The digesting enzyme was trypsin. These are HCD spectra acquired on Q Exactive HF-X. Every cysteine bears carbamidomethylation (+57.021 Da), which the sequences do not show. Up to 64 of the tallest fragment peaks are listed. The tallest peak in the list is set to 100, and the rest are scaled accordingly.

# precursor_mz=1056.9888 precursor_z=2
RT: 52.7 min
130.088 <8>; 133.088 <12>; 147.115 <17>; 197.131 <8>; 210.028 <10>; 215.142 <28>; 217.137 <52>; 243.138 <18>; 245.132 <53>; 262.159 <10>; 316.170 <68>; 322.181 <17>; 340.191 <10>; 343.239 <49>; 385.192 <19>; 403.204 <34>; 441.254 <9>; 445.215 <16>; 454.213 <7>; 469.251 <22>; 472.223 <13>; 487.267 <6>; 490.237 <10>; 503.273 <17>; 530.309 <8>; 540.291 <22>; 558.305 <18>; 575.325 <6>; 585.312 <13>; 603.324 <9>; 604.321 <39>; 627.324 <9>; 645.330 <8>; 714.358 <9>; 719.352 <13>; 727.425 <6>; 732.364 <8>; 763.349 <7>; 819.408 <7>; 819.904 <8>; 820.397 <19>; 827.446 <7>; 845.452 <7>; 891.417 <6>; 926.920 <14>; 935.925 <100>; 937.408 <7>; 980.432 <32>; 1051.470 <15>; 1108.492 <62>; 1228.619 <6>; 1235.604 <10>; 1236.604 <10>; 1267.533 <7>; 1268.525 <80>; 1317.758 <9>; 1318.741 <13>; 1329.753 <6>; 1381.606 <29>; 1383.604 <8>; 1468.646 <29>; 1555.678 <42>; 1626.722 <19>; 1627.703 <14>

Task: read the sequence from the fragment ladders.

The neutral mass is 2111.963 Da for the 2+ precursor at m/z 1056.9888.

Beginning at water plus a proton (19.018), read the y ions from the C-terminus:
y1 147.115: +128.097 = K
y3 343.239: +196.124 = a gap that may be P + V (this step gives no order)
y4 503.273: +160.034 = C(+57.02)
y5 604.321: +101.048 = T
y6 719.352: +115.031 = D
y7 820.397: +101.045 = T
y8 980.432: +160.035 = C(+57.02)
y9 1051.470: +71.038 = A
y10 1108.492: +57.022 = G
y11 1268.525: +160.033 = C(+57.02)
y12 1381.606: +113.081 = L/I
y13 1468.646: +87.040 = S
y14 1555.678: +87.032 = S
y15 1626.722: +71.044 = A
Gap from the last y ion to MH+: 486.25 = residues not identified by this step

Beginning at a proton (1.007), read the b ions from the N-terminus:
b2 243.138: +242.131 = a gap that may be E + L/I, or K + N (this step gives no order)
b3 340.191: +97.053 = P
b4 487.267: +147.076 = F
b5 558.305: +71.038 = A
b6 645.330: +87.025 = S
b7 732.364: +87.034 = S
b8 845.452: +113.088 = L/I

These steps get as far as [242.131 Da]PFASSLCGACTDTC[196.124 Da]K, leaving the gaps open. L stands for leucine or isoleucine, which have the same mass.

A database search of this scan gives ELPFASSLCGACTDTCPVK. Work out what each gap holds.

242.131 = EL (calculated 242.127)
196.124 = PV (calculated 196.121)
The whole peptide comes to 2111.933 Da, against 2111.963 measured.

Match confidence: very high, 99%
Annotated peaks: y17++ (935.925) | y11 (1268.525) | int PFA (316.170) | y10 (1108.492) | int PF (245.132) | int PF-CO (217.137) | y3 (343.239) | y14 (1555.678) | y5 (604.321) | int PFAS (403.204) | y8 (980.432) | y13 (1468.646) | y12 (1381.606) | a2 (215.142) | b4-H2O (469.251) | b5-H2O (540.291) | y15 (1626.722) | y7 (820.397) | b2 (243.138) | b5 (558.305) | y1 (147.115) | b3-H2O (322.181) | y4 (503.273) | y9 (1051.470) | y17-H2O++ (926.920) | y6 (719.352) | int PFASS (490.237) | b3 (340.191) | b7-H2O (714.358) | b6-H2O (627.324) | int PFASSL (603.324) | int PV (197.131) | a5 (530.309) | b6 (645.330) | b7 (732.364) | y1-NH3 (130.088) | b8 (845.452) | b8-H2O (827.446) | b4 (487.267)